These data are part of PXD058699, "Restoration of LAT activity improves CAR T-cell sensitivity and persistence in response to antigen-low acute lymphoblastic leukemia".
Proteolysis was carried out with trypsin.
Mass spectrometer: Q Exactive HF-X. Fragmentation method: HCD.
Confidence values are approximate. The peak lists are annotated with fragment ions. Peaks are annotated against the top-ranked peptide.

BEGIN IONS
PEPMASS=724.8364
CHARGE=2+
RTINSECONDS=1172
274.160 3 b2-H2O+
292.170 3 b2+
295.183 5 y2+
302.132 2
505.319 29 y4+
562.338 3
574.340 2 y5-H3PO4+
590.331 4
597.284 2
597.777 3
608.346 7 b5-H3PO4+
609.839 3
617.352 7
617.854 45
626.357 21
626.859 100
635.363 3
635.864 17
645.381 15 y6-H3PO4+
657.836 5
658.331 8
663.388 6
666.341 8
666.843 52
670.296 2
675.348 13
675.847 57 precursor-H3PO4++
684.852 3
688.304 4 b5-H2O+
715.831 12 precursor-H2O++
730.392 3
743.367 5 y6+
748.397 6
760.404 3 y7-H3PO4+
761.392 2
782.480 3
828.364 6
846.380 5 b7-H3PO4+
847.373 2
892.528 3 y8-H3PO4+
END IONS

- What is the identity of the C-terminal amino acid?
  R, that is, arginine.

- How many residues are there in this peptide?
  The peptide has 11 residues.

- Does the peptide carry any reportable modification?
  Yes, record a heavy SILAC label on R2, phosphorylation on S3, a SILAC label on K4, phosphorylation on S7 and a heavy SILAC label on R11.

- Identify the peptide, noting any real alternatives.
  ER(+6)S(ph)K(+4)DAS(ph)PINR(+6)
Assignment confidence: 99%

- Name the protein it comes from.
  Serine/threonine-protein kinase PRP4 homolog (PRP4K, Q13523), residues 425 to 435.

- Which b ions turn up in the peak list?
  b2.

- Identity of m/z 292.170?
  The peak at m/z 292.170 belongs to b2+, i.e. the first 2 residues (ER), charge 1+.

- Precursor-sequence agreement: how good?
  A theoretical m/z of 724.8354 puts the error at +1.4 ppm.